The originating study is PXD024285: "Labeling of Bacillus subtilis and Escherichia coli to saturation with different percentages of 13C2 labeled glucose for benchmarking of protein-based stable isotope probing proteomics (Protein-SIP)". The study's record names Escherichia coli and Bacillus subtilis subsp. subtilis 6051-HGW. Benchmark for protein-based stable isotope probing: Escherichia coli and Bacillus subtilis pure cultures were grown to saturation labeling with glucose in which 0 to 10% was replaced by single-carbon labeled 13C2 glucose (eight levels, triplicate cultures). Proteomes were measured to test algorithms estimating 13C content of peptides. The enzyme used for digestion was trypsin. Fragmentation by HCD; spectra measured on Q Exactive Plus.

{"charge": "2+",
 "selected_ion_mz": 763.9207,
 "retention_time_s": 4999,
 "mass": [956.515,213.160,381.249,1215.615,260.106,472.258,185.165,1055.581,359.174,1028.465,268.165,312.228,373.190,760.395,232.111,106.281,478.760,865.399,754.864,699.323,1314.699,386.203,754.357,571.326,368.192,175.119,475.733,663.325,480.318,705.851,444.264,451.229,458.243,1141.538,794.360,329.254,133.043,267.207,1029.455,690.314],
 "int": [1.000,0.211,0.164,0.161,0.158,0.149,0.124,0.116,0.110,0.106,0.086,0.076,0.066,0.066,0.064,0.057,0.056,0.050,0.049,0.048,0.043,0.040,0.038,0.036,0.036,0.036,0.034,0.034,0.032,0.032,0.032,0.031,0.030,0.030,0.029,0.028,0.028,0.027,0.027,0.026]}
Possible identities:
1) VLVC[+57.0215]VPVGATQVER	0.90
Modified residues: carbamidomethylation on C4
Calculated mass: 1525.8286 Da
Error: -1.2 ppm
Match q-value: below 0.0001
Source protein: Cell shape-determining protein MreB (mreB, P0A9X4)
Residues: 110-123
Organism: Escherichia coli
Order taken from the database: V1-L2, P6-V7, G8-E13
Marked peaks: y9+ 956.515; b2+ 213.160; y11+ 1215.615; internal VC[+57.0215] 260.106; b4+ 472.258; a2+ 185.165; y10+ 1055.581; internal VC[+57.0215]V 359.174; b3+ 312.228; internal LVC[+57.0215] 373.190; y7+ 760.395; internal VC[+57.0215]-CO 232.111; y9++ 478.760; y3-NH3+ 386.203; b5+ 571.326; y1+ 175.119; a4+ 444.264; immonium C(cam) 133.043